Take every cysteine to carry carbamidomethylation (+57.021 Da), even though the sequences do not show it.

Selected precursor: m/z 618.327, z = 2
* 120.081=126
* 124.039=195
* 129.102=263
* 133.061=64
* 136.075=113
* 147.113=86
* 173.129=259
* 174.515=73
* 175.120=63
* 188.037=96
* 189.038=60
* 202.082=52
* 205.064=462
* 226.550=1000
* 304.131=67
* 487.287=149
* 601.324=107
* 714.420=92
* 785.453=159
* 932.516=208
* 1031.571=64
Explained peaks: F immonium at 120.08; y1-H2O at 129.10; y1 at 147.11; b2 at 205.06; b3 at 304.13; y5 at 487.29; y6 at 601.32; y7 at 714.42; y8 at 785.45; y9 at 932.52; y10 at 1031.57
Match: GM[+15.9949]VFAINPTAAK
Reliability: confident, 99%
Modifications: oxidation on M2
Chemical formula: C55H90N14O16S
Bond coverage: 7 of 11
Order taken from the database: G1-M2, P8-A11

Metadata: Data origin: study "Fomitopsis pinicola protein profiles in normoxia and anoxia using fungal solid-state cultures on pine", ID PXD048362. The biological material was derived from Fomitopsis pinicola. The proteins were cleaved with trypsin. Run on Orbitrap Exploris 480.